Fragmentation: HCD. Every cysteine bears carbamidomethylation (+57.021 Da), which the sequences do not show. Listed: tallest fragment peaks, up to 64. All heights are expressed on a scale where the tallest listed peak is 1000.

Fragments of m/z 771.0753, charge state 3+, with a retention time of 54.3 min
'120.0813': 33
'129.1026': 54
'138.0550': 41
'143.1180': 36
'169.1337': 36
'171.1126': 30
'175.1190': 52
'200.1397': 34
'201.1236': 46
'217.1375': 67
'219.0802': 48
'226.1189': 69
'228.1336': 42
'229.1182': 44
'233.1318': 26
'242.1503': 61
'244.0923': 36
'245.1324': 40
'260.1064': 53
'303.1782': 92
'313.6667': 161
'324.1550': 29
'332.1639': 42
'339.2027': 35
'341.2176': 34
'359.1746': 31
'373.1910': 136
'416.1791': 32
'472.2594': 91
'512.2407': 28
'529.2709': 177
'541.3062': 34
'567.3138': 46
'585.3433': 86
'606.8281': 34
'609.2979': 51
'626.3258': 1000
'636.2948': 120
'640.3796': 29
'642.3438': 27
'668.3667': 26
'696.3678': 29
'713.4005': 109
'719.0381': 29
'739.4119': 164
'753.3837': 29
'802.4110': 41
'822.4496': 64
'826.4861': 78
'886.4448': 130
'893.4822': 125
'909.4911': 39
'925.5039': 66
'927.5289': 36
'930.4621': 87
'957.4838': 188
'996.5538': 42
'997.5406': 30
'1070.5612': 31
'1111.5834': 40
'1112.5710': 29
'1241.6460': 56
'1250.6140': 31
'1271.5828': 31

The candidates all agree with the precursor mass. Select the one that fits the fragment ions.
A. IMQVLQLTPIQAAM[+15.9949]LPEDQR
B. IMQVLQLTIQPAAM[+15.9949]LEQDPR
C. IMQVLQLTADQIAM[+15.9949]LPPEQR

Choose C, IMQVLQLTADQIAM[+15.9949]LPPEQR. The matched b and y ions number 9 for A, 10 for B and 17 for C.

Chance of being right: 99%
Ions assigned: 175.1190 -> y_1 | 303.1782 -> y_2 | 529.2709 -> y_4 | 626.3258 -> y_5 | 313.6667 -> y_5(2+) | 739.4119 -> y_6 | 886.4448 -> y_7 | 957.4838 -> y_8 | 1070.5612 -> y_9 | 245.1324 -> b_2 | 373.1910 -> b_3 | 472.2594 -> b_4 | 585.3433 -> b_5 | 713.4005 -> b_6 | 826.4861 -> b_7 | 927.5289 -> b_8 | 1241.6460 -> b_11 | 609.2979 -> y_5-NH3 | 822.4496 -> y_7-CH4SO | 893.4822 -> y_8-CH4SO | 217.1375 -> a_2 | 200.1397 -> int(QV-CO) | 219.0802 -> int(AM[+15.9949]) | 228.1336 -> int(QV) | 242.1503 -> int(LQ) | 244.0923 -> int(DQ) | 260.1064 -> int(MQ) | 324.1550 -> int(PPE) | 332.1639 -> int(IAM[+15.9949]) | 341.2176 -> int(QVL) | 359.1746 -> int(MQV) | 416.1791 -> int(TADQ)